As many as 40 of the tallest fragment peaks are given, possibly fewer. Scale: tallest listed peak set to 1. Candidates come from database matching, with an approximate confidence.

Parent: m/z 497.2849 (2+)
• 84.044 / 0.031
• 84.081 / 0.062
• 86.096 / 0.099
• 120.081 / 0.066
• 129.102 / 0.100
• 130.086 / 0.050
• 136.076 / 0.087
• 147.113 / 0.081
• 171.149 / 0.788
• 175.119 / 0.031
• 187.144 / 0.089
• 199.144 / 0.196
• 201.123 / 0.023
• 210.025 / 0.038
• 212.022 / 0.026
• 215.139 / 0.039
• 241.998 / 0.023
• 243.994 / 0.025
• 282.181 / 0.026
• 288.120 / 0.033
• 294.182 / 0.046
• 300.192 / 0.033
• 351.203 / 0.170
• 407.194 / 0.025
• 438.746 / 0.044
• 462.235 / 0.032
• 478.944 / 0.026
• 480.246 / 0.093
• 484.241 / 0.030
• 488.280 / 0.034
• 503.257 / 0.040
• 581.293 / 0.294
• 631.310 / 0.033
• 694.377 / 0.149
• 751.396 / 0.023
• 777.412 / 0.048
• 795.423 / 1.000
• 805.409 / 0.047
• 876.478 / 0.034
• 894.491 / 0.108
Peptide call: VVTLTEGFK (0.99)
Formula: C46H76N10O14; Monoisotopic mass: 992.5542 Da; Mass error: +1.0 ppm; Share of listed intensity explained: 89%; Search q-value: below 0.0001; Protein: Mitochondrial 3'-tRNA processing endonuclease Trz2 (KIW84_020900, A0A9D4YBZ9); Taxon: Pisum sativum; Residues whose order the peaks leave open: none
Peak assignments: [(795.423, "y7"), (171.149, "a2"), (581.293, "y5"), (199.144, "b2"), (351.203, "y3"), (694.377, "y6"), (894.491, "y8"), (129.102, "y1-H2O"), (86.096, "imm. L/I"), (480.246, "y4"), (187.144, "internal TL-CO"), (147.113, "y1"), (120.081, "imm. F"), (84.081, "imm. K-NH3"), (130.086, "y1-NH3"), (777.412, "y7-H2O"), (294.182, "y2"), (438.746, "y8-H2O^2"), (215.139, "internal TL"), (488.280, "precursor-H2O^2"), (876.478, "y8-H2O"), (288.120, "internal TEG"), (300.192, "b3"), (462.235, "y4-H2O"), (84.044, "imm. E-H2O"), (282.181, "b3-H2O"), (201.123, "internal VT")]

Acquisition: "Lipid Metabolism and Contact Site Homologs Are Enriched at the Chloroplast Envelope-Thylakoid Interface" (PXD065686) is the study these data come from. Sample species: Lathyrus oleraceus. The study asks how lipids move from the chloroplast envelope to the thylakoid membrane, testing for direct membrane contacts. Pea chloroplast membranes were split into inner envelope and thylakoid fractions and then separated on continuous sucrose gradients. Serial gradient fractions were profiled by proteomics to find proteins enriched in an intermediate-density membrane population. Protein cleavage by trypsin. Instrument for these spectra: Orbitrap Eclipse.